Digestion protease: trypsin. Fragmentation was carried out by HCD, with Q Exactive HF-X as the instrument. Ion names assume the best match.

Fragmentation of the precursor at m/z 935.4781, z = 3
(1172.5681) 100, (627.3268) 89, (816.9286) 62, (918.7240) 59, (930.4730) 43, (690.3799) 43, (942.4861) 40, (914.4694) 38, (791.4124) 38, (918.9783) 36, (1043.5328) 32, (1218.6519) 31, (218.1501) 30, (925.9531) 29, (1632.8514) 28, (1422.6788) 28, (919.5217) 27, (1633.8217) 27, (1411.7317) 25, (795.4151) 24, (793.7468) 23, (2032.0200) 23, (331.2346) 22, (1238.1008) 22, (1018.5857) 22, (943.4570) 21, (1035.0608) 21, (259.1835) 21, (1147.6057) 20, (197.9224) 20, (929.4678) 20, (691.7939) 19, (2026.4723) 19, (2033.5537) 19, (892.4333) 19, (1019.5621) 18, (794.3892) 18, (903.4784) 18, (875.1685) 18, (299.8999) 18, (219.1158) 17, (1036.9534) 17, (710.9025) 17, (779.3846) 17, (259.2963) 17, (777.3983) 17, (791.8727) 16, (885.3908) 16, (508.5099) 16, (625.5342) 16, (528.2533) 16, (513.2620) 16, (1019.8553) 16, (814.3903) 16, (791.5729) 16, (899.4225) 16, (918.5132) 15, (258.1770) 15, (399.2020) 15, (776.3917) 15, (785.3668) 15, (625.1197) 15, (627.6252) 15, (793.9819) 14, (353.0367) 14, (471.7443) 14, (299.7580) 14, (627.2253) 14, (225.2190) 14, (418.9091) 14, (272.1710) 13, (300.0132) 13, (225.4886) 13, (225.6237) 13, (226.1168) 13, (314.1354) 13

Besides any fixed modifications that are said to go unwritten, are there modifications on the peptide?
Nope.

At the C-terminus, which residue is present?
Lysine (K).

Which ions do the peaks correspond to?
y2 at 218.1501, y3 at 331.2346, y6 at 690.3799, y8 at 919.5217, y9 at 1018.5857, y11 at 1218.6519, y15 at 1632.8514, y15++ at 816.9286, b3 at 399.2020, b4 at 528.2533, b5 at 627.3268, b7 at 795.4151, b8 at 942.4861, b8++ at 471.7443, b9 at 1043.5328, b10 at 1172.5681, b17++ at 943.4570, b7-H2O at 777.3983, b9-H2O++ at 513.2620, b14-NH3++ at 785.3668, b16-NH3++ at 885.3908, precursor-H2O+++ at 929.4678, internal PDT at 314.1354

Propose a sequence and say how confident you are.
NRQEVPAFTEPDTTAEVKTPFDLAK [firm, 99%]